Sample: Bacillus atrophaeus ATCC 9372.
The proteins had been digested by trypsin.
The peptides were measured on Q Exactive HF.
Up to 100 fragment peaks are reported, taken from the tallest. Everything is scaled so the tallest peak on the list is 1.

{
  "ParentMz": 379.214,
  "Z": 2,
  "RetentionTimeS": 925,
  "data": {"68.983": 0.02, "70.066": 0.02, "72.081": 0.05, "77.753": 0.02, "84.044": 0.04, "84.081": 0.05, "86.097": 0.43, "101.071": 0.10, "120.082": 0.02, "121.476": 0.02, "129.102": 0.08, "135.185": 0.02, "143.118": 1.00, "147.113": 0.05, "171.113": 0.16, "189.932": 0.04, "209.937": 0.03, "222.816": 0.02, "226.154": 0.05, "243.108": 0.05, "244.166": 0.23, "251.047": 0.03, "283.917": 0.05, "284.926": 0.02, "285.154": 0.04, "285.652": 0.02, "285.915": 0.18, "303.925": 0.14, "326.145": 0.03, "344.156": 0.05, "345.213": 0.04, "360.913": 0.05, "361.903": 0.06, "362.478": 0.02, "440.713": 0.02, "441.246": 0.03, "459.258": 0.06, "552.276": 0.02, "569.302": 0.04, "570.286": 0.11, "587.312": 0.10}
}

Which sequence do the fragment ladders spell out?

The precursor at m/z 379.214 with charge 2+ has a neutral mass of 756.413 Da.

The y series is read from the C-terminus and starts from water plus a proton (19.018):
y1 147.113: +128.095 = K
y2 244.166: +97.053 = P
y3 345.213: +101.047 = T
y4 459.258: +114.045 = N
y5 587.312: +128.054 = Q
Beyond the last y ion, up to the whole peptide (MH+): 170.11 = a gap, perhaps A + V, or G + L/I

So far the sequence reads [170.11]QNTPK, with masses in place of the unread parts.

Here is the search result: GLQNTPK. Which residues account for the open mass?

The gap of 170.11 is GL, calculated 170.106.
The whole peptide comes to 756.413 Da, against 756.413 measured.

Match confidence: 99%
Ion assignments: 147.113 y_1; 244.166 y_2; 345.213 y_3; 459.258 y_4; 587.312 y_5; 171.113 b_2; 129.102 y_1-H2O; 226.154 y_2-H2O; 441.246 y_4-H2O; 569.302 y_5-H2O; 570.286 y_5-NH3; 285.154 y_5-H2O^2; 285.652 y_5-NH3^2; 143.118 a_2; 243.108 QN internal; 326.145 QNT-H2O internal; 344.156 QNT internal; 70.066 imm. P; 84.044 imm. Q-NH3; 84.081 imm. K-NH3; 86.097 imm. L/I; 101.071 imm. Q